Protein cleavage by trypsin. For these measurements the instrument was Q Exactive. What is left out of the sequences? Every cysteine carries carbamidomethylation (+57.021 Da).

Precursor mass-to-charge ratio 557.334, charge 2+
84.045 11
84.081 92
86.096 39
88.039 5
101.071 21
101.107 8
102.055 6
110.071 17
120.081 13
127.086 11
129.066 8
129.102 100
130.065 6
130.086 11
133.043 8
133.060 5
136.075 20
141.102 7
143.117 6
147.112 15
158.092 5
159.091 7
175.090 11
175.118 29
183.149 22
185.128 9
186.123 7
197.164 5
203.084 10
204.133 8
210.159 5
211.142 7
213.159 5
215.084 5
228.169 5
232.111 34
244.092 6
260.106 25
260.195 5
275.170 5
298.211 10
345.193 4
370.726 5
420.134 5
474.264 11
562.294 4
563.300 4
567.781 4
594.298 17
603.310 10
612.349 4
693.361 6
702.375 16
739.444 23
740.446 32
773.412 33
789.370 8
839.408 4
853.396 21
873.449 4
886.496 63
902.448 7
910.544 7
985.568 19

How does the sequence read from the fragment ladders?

The precursor ion at m/z 557.334 carries charge 2+, so its neutral mass is 1112.653 Da.

The y series goes from the C-terminus, and its starting value is water plus a proton (19.018):
y1 175.118: +156.100 = R
y(n) 474.264: +299.146 = a gap that fits L/I + W (order open)
y(n) 603.310: +129.046 = E
y(n) 702.375: +99.065 = V
y(n) 773.412: +71.037 = A
y(n) 886.496: +113.084 = L/I
y(n) 985.568: +99.072 = V
Whole peptide (MH+) minus the last y ion: 128.09 = K

Reading, N- to C-terminus: KVLAVE(299.146 Da)R (unresolved stretches are given as masses). L = Leu or Ile.

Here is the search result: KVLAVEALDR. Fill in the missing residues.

299.146 = ALD (calculated 299.148)
Whole peptide: calculated 1112.655 Da, measured 1112.653.

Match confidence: 99%
Ion assignments:
y1 175.118
y4 474.264
y5 603.310
y6 702.375
y7 773.412
y8 886.496
y9 985.568
b2 228.169
y1-NH3 158.092
b2-H2O 210.159
b2-NH3 211.142
a1 101.107
immonium E-H2O 84.045
immonium K-NH3 84.081
immonium L/I 86.096
immonium D 88.039
immonium E 102.055